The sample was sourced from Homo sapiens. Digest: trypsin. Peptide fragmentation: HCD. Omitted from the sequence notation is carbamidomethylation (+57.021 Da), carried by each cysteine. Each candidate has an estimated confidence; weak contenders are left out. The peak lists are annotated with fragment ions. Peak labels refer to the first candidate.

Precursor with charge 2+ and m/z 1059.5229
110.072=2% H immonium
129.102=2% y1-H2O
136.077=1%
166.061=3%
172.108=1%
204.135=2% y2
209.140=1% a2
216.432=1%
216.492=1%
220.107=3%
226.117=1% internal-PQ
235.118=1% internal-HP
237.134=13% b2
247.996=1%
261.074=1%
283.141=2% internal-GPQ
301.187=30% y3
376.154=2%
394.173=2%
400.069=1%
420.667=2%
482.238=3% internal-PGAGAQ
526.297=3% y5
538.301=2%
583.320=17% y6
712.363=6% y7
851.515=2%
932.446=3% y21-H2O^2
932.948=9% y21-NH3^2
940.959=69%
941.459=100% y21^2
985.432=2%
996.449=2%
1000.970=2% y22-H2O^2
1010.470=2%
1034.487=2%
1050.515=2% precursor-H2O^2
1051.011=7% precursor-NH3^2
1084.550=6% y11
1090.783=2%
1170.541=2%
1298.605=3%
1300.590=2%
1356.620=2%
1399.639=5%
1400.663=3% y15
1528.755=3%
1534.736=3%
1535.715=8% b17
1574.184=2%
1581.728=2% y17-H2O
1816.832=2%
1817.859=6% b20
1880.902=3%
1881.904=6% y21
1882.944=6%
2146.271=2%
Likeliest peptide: VHPGAGAQGGSN[+0.9840]STALEGPQPGK, 75%; VHPGAGAQGGSNSTALEGPQPGK picked at isotope +1, 10%; something unlisted, 15%
From protein: Visual system homeobox 1 (VSX1, Q9NZR4)
Location: 339-361
Taxon: Homo sapiens
Measured neutral mass: 2117.031 Da